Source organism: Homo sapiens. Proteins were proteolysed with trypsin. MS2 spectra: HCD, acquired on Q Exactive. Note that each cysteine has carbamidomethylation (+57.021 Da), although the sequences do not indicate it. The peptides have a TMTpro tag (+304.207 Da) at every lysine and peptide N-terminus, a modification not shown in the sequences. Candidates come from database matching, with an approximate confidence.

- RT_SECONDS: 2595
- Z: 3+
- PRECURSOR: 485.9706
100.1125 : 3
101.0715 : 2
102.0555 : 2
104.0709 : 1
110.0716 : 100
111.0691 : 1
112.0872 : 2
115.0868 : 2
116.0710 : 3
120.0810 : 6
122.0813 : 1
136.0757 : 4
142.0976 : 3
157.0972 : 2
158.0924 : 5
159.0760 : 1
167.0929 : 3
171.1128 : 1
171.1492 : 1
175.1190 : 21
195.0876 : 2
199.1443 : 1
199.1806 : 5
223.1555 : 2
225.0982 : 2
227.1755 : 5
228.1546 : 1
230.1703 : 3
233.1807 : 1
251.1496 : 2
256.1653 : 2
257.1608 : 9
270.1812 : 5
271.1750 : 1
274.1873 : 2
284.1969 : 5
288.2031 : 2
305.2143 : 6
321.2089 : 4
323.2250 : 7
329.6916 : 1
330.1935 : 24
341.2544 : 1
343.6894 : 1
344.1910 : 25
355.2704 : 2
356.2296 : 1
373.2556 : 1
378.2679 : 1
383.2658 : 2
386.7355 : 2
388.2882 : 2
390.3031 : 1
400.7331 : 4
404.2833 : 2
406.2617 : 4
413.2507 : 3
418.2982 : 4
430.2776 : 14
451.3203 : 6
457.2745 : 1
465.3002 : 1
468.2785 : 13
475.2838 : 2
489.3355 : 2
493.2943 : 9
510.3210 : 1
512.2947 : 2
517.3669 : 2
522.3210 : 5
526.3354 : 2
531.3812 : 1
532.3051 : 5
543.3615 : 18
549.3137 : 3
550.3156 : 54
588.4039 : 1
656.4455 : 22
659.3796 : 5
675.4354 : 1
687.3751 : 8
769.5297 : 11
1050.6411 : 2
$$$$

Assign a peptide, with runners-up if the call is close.
  TSGHLLLGVVR - very strong

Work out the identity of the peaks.
175.1190 (y1); 274.1873 (y2); 373.2556 (y3); 430.2776 (y4); 543.3615 (y5); 656.4455 (y6); 769.5297 (y7); 1050.6411 (y10); 406.2617 (b1); 493.2943 (b2); 550.3156 (b3); 687.3751 (b4); 344.1910 (b4++); 400.7331 (b5++); 457.2745 (b6++); 158.0924 (y1-NH3); 257.1608 (y2-NH3); 356.2296 (y3-NH3); 413.2507 (y4-NH3); 526.3354 (y5-NH3); 475.2838 (b2-H2O); 532.3051 (b3-H2O); 378.2679 (a1); 465.3002 (a2); 522.3210 (a3); 659.3796 (a4); 157.0972 (int. GV); 167.0929 (int. GH-CO); 171.1128 (int. LG); 171.1492 (int. VV-CO); 195.0876 (int. GH); 199.1443 (int. VV); 199.1806 (int. LL-CO); 223.1555 (int. HL-CO); 227.1755 (int. LL); 251.1496 (int. HL); 256.1653 (int. GVV); 270.1812 (int. LGV); 284.1969 (int. LLG); 383.2658 (int. LLGV); 110.0716 (H immonium); 112.0872 (R-NH3 immonium); 305.2143 (intact tag)

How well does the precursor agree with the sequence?
Theoretical m/z = 485.9704, thus error = +0.4 ppm.

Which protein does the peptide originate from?
Double-strand-break repair protein rad21-like protein 1 (RAD21L1, Q9H4I0), residues 55 to 65 (not unique: other genes encoding it, 1).